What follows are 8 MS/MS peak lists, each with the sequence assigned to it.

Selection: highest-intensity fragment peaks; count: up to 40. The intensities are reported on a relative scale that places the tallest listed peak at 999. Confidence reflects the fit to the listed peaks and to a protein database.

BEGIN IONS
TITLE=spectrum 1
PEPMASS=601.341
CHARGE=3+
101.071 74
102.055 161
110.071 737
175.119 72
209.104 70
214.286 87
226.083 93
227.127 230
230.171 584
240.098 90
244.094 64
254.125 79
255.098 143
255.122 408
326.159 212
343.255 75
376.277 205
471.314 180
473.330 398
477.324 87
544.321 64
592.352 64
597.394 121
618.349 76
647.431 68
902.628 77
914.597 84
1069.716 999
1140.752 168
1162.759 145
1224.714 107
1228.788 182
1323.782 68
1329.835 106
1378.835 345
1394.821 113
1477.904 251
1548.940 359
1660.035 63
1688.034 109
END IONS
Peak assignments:
376.277 y1
473.330 y2
1069.716 y6
1140.752 y7
255.098 b2-H2O
597.394 internal-PAAK[TMT6plex]
102.055 Imm-E
230.171 tag ion
Candidates:
  [Acetyl]-TENSTSAPAAK[TMT6plex]PK[TMT6plex], probability 0.90
Mods: acetylation on the N-terminus, a TMT 6/10/11-plex tag on K11 and a TMT 6/10/11-plex tag on K13; Chemical formula: C72[13C]8H134N18[15N]2O26; Residues the ladder does not order: T1-S6, P8-K11

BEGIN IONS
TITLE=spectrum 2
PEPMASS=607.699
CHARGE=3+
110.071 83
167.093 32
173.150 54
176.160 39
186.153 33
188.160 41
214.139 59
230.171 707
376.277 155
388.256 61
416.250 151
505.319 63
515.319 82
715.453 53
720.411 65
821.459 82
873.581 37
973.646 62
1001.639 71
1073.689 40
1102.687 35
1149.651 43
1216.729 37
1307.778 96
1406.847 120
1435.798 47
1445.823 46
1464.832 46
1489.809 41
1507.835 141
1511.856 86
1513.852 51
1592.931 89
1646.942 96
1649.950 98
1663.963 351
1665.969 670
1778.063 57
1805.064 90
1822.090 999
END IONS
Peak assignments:
376.277 y1
505.319 y2
720.411 y4
821.459 y5
416.250 b1
515.319 b2
1445.823 b8
388.256 a1
230.171 tag ion
Candidates:
  [TMT6plex]-WVK[TMT6plex]QTNTEK[TMT6plex], probability 0.90
Mods: a TMT 6/10/11-plex tag on the N-terminus, a TMT 6/10/11-plex tag on K3 and a TMT 6/10/11-plex tag on K9; Chemical formula: C74[13C]12H140N17[15N]3O22; Residues the ladder does not order: K3-Q4, N6-T7

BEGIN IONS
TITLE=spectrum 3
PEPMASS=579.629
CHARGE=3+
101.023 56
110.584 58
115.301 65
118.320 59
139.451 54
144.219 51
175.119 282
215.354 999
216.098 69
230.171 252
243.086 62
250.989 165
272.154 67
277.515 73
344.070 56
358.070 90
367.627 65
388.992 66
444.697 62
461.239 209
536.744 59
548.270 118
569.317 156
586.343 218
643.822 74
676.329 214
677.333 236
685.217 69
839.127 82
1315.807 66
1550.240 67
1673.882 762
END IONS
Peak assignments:
175.119 y1
586.343 y5
461.239 b2
548.270 b3
676.329 b4
569.317 y5-NH3
230.171 tag ion
Candidates:
  [TMT6plex]-C[Carbamidomethyl]ASQVGM[Oxidation]TAPGTRR, probability 0.90
Mods: a TMT 6/10/11-plex tag on the N-terminus, carbamidomethylation on C1 and oxidation on M7; Chemical formula: C66[13C]4H122N23[15N]O23S2; Residues the ladder does not order: C1-A2, V5-A9, P10-R13

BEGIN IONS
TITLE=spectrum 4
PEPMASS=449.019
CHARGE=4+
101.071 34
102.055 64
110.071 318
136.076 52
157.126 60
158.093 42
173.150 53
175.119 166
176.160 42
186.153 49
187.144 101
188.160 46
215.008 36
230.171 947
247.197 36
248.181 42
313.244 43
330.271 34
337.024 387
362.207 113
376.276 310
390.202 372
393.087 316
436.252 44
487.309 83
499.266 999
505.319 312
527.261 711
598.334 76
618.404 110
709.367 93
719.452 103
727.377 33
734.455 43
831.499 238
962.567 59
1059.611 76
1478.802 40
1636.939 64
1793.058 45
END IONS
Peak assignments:
175.119 y1
734.455 y4
962.567 y6
831.499 b3
1059.611 b5
158.093 y1-NH3
1793.058 p
102.055 Imm-E
230.171 tag ion
Candidates:
  [TMT6plex]-K[TMT6plex]EDVEMAK[TMT6plex]R, probability 0.90
Mods: a TMT 6/10/11-plex tag on the N-terminus, a TMT 6/10/11-plex tag on K1 and a TMT 6/10/11-plex tag on K8; Chemical formula: C69[13C]12H140N17[15N]3O22S; Residues the ladder does not order: K1-D3, V4-E5, M6-K8

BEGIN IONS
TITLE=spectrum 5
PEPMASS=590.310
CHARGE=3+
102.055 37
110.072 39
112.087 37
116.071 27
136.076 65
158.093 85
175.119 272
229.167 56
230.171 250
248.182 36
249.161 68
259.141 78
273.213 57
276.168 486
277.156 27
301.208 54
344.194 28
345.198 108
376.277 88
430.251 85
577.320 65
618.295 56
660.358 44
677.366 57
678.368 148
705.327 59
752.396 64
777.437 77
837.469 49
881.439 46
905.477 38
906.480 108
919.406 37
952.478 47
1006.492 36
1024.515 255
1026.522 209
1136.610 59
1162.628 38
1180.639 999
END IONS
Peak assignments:
376.277 y1
618.295 b4
705.327 b5
919.406 b7-H2O
230.171 tag ion
Candidates:
  [TMT6plex]-GTDDSMTLQSQK[TMT6plex], probability 0.90
Mods: a TMT 6/10/11-plex tag on the N-terminus and a TMT 6/10/11-plex tag on K12; Chemical formula: C67[13C]8H127N17[15N]2O27S; Residues the ladder does not order: G1-D4, M6-Q11

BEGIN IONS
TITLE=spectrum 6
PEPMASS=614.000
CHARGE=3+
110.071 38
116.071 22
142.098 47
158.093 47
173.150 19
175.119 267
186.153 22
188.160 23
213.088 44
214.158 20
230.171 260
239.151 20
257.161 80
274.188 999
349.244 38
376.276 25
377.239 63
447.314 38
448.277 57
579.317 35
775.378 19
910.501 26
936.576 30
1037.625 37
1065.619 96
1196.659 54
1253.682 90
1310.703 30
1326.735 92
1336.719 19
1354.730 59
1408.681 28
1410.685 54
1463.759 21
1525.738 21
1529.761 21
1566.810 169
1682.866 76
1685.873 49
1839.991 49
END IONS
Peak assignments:
175.119 y1
274.188 y2
775.378 y7
1463.759 y11
377.239 b1
448.277 b2
579.317 b3
936.576 b4
1065.619 b5
1196.659 b6
1253.682 b7
1354.730 b8
1566.810 b10
158.093 y1-NH3
257.161 y2-NH3
1336.719 b8-H2O
349.244 a1
1037.625 a5
1326.735 a8
1839.991 p
213.088 internal-PD
230.171 tag ion
Candidates:
  [TMT6plex]-FAMK[TMT6plex]EMGTPDVR, probability 0.99
Mods: a TMT 6/10/11-plex tag on the N-terminus and a TMT 6/10/11-plex tag on K4; Chemical formula: C75[13C]8H136N18[15N]2O22S2; Residues the ladder does not order: P9-D10

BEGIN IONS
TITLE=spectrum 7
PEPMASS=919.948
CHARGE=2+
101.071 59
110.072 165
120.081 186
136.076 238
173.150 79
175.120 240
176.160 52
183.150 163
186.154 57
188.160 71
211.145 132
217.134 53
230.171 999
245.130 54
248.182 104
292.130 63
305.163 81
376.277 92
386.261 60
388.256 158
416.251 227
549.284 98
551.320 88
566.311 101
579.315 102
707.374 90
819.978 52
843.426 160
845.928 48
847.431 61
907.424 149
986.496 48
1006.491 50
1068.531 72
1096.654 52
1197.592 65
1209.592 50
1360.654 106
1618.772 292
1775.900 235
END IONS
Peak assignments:
175.120 y1
566.311 y4
416.251 b1
579.315 b2
707.374 b3
305.163 y2-NH3
549.284 y4-NH3
1068.531 y9-CH4SO
847.431 b5-CH4SO
1209.592 b8-CH4SO
388.256 a1
551.320 a2
292.130 internal-GAY
101.071 Imm-Q
120.081 Imm-F
136.076 Imm-Y
230.171 tag ion
Candidates:
  [TMT6plex]-WYQM[Oxidation]GAYQPFFR, probability 0.90
Mods: a TMT 6/10/11-plex tag on the N-terminus and oxidation on M4; Chemical formula: C86[13C]4H120N19[15N]O20S; Residues the ladder does not order: M4-Q8, P9-F11

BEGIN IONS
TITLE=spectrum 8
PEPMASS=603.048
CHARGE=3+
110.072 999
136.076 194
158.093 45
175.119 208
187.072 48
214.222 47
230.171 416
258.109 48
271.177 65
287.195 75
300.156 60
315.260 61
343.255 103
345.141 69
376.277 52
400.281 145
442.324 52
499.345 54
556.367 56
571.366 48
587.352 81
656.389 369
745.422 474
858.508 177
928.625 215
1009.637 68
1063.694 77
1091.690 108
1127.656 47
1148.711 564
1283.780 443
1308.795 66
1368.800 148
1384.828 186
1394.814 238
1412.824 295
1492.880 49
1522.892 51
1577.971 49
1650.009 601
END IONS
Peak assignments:
376.277 y1
1009.637 y4
1308.795 y7
287.195 b1
400.281 b2
499.345 b3
556.367 b4
230.171 tag ion
Candidates:
  [TMT6plex]-GLVGIEFK[TMT6plex]EK[TMT6plex], probability 0.90
Mods: a TMT 6/10/11-plex tag on the N-terminus, a TMT 6/10/11-plex tag on K8 and a TMT 6/10/11-plex tag on K10; Chemical formula: C76[13C]12H146N15[15N]3O21; Residues the ladder does not order: I5-E6, F7-E9

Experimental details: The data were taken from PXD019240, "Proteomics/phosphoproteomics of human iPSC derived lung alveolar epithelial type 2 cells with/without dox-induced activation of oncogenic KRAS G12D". organism=Homo sapiens. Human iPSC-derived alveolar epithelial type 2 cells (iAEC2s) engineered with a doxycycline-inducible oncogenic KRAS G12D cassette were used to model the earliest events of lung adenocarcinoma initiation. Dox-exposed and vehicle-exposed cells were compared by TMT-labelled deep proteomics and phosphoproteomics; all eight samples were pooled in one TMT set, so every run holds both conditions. Protein cleavage by trypsin. Analysis was carried out on Q Exactive HF-X. Multiply charged fragments may be listed at their singly charged m/z, since the data were charge-deconvoluted.